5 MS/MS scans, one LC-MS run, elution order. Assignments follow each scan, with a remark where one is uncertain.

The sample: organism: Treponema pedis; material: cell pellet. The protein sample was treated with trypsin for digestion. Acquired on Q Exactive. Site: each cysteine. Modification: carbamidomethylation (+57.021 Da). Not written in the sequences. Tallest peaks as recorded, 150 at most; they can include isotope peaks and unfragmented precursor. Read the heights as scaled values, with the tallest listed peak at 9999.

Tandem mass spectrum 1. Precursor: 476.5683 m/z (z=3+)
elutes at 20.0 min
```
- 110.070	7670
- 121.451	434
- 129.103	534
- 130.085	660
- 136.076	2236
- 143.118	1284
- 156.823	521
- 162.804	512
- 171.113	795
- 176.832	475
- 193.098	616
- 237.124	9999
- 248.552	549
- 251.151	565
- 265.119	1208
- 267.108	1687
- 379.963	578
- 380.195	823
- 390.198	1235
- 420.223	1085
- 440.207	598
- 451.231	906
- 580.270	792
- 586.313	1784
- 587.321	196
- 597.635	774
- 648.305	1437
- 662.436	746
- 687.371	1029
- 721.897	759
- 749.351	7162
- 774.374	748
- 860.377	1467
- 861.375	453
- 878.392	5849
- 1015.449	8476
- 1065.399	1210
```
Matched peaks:
y4 420.223
y7 648.305
y8 749.351
y9 878.392
y10 1015.449
b2 171.113
y9-H2O 860.377
a2 143.118
internal IH 251.151
internal HE 267.108
internal AEIH 451.231
immonium H 110.070
y9-H2O M+1 861.375
Assignment: VAEIHETGGNTGSR
Chance of being right: 90%
Other possibilities: none
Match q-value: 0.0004

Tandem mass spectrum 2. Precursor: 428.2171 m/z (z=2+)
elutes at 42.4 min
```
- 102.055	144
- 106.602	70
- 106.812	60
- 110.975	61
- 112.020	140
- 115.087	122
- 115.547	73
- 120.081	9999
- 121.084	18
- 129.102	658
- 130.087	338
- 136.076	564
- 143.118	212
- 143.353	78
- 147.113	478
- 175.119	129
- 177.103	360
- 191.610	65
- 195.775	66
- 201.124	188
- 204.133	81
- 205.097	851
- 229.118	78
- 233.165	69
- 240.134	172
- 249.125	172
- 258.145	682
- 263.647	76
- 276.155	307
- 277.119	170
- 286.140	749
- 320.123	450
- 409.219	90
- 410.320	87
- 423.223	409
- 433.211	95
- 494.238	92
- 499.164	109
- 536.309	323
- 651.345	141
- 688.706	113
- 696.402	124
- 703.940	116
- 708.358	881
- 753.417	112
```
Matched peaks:
y1 147.113
y2 276.155
y3 423.223
y4 536.309
y5 651.345
y6 708.358
b2 205.097
b3 320.123
b4 433.211
y1-H2O 129.102
y1-NH3 130.087
y2-H2O 258.145
a2 177.103
internal DL-CO 201.124
internal DL 229.118
internal FE-CO 249.125
internal FE 277.119
internal GDL 286.140
immonium E 102.055
immonium F 120.081
immonium F M+1 121.084
Assignment: FGDLFEK
Chance of being right: 99%
Other possibilities: none
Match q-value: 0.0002

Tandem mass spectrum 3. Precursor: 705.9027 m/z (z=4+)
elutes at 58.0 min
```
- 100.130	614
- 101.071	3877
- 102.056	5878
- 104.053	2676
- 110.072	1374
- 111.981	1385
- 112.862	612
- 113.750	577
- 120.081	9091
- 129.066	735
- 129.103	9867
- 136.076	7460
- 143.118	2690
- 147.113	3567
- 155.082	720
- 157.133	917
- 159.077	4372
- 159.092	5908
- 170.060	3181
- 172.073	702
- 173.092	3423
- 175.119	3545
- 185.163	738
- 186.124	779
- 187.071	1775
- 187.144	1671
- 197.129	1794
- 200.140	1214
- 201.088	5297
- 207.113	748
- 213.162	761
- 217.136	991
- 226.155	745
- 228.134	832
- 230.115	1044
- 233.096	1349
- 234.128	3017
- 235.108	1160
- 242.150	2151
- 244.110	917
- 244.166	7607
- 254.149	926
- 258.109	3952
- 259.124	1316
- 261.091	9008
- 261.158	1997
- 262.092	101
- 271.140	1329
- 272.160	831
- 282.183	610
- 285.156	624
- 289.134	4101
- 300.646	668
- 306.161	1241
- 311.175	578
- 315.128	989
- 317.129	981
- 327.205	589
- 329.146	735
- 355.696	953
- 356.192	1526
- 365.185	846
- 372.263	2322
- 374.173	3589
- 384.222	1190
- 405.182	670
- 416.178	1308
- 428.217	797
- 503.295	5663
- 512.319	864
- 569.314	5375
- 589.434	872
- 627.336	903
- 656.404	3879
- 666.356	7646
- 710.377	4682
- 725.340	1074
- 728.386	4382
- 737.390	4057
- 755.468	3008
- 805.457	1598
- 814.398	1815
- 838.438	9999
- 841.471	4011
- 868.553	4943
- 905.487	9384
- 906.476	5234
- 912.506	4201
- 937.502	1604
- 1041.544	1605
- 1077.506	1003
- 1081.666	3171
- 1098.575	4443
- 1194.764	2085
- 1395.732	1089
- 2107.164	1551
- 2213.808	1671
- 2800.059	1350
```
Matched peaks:
y1 147.113
y2 244.166
y3 372.263
y6 656.404
y7 755.468
y8 868.553
y10 1081.666
y11 1194.764
y15²⁺ 805.457
b5 627.336
b6 728.386
b7 841.471
b8 912.506
b9 1041.544
b10 1098.575
y1-H2O 129.103
y2-H2O 226.155
b2-H2O²⁺ 120.081
b6-H2O 710.377
b6-H2O²⁺ 355.696
b6-NH3²⁺ 356.192
internal GIT-H2O 254.149
internal VGN 271.140
internal GIT 272.160
internal GEQ 315.128
internal LVGN 384.222
immonium Q 101.071
immonium E 102.056
Assignment: KQLQETLAEGITGEQLNVLVGNIKPK
Chance of being right: 99%
Other possibilities: none
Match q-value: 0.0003

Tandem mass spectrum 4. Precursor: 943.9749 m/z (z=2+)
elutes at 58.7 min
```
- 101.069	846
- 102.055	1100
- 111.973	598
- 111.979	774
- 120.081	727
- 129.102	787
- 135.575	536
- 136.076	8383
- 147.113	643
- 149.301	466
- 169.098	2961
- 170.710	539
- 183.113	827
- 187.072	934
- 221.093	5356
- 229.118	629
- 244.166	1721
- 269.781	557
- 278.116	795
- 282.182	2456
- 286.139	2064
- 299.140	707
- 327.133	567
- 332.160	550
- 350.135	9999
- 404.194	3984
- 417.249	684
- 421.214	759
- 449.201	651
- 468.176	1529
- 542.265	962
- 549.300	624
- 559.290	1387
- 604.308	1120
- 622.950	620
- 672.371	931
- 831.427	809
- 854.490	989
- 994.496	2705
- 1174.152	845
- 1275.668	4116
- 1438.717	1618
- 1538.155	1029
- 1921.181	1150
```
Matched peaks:
y1 147.113
y2 244.166
y3 404.194
y5 604.308
y7 831.427
y8 994.496
y11 1275.668
y12 1438.717
b2 221.093
b3 350.135
b4 449.201
y1-H2O 129.102
internal PA 169.098
internal GE 187.072
internal EV 229.118
internal PAI 282.182
internal GEV 286.139
internal YPA 332.160
internal PAIYNL 672.371
immonium E 102.055
immonium Y 136.076
Assignment: YGEVYPAIYNLTVCPK
Chance of being right: 99%
Other possibilities: none
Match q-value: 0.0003

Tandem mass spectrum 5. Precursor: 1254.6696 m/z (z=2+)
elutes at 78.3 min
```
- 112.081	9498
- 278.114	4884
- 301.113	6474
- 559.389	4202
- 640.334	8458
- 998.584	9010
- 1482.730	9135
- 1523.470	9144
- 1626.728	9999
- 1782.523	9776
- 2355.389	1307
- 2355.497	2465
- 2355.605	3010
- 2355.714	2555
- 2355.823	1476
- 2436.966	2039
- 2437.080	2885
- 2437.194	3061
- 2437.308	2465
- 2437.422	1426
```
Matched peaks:
y5 559.389
y9 998.584
b3 301.113
Assignment: GENYTTIIDGFLVSPNVEILSVK
Chance of being right: 60%
Other possibilities: none